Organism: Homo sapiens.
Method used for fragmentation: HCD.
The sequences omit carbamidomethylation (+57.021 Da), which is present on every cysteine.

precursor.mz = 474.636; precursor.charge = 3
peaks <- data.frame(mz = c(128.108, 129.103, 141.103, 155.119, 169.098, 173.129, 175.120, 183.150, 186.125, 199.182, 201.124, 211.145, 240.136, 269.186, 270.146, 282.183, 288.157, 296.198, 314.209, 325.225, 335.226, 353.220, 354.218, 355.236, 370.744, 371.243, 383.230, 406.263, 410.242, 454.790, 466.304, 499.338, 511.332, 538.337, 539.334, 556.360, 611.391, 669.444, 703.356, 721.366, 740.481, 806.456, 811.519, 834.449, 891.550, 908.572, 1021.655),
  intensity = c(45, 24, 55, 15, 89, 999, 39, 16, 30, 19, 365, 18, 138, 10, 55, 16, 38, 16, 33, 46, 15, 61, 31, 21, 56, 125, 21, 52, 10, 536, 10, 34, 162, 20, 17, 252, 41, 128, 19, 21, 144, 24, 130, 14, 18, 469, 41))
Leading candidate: SLSILPAALGKPVR
Probability: 0.99
Other possibilities: n/a
Molecular formula: C65H116N18O17; Calculated mass: 1420.8766 Da; Share of listed intensity explained: 95%; Cleavages seen: 11 of 13; Source protein: Prostamide/prostaglandin F synthase (PRXL2B, Q8TBF2); Organism: Homo sapiens; Observed mass: 1420.886 Da; Order taken from the database: S1-L2, P12-V13
Marked peaks:
173.129 a2
454.790 y9^2
908.572 y9
201.124 b2
556.360 y5
511.332 y10^2
740.481 y7
240.136 internal-PAA
811.519 y8
669.444 y6
371.243 y3
169.098 internal-PA
353.220 internal-LPAA
370.744 y7^2
141.103 internal-PA-28
270.146 b3-18
406.263 y8^2
325.225 internal-KPV
1021.655 y10
611.391 y12^2
175.120 y1
288.157 b3
499.338 y4
314.209 internal-LSI
354.218 y3-17
186.125 y3^2
383.230 b4-18
538.337 internal-PAALGK
891.550 y9-17
211.145 internal-LP
539.334 y5-17
183.150 internal-LP-28
282.183 internal-LPA
296.198 internal-LSI-18
335.226 y6^2
410.242 internal-PAALG